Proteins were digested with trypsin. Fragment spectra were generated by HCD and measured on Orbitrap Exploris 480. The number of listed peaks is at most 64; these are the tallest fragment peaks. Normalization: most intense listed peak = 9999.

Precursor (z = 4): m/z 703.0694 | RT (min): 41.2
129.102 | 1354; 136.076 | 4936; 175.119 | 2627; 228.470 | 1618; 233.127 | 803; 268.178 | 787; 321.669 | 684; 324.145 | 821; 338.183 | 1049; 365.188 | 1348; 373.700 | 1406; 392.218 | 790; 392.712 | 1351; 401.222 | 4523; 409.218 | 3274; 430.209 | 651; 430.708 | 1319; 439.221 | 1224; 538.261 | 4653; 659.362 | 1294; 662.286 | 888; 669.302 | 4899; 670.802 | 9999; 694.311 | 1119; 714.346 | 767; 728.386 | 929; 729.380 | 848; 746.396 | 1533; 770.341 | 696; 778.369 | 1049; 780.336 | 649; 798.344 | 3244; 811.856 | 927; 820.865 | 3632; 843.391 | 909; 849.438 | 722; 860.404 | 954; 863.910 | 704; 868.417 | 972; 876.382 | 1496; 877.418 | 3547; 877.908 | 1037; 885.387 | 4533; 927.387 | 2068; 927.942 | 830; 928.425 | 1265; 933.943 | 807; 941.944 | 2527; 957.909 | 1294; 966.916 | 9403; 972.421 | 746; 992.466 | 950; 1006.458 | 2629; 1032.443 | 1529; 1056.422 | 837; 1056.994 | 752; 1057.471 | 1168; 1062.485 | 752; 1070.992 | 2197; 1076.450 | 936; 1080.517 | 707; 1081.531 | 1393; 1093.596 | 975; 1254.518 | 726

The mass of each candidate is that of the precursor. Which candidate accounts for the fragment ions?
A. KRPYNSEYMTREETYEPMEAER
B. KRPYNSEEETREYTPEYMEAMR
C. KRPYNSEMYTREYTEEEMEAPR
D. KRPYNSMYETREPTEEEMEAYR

D, peptide KRPYNSMYETREPTEEEMEAYR. Matches (b and y ions) = 9 for A, 5 for B, 10 for C and 22 for D.

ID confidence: 99%
Ions assigned: 966.916 (y15++); 136.076 (Y immonium); 669.302 (y5); 538.261 (y4); 885.387 (y14++); 820.865 (y13++); 409.218 (y3); 798.344 (y6); 1006.458 (b16++); 175.119 (y1); 941.944 (b15++); 1070.992 (b17++); 927.387 (y7); 746.396 (b6); 1032.443 (y16++); 876.382 (y14-H2O++); 373.700 (b6++); 365.188 (b6-NH3++); 430.708 (b7-NH3++); 659.362 (b5); 957.909 (y15-H2O++); 439.221 (b7++); 338.183 (y2); 778.369 (b12++); 868.417 (b14-H2O++); 860.404 (b7-NH3); 728.386 (b6-H2O); 811.856 (y13-H2O++); 1056.422 (y8); 268.178 (b2-NH3); 1254.518 (y10); 770.341 (y12++); 321.669 (b5-NH3++); 780.336 (y6-H2O)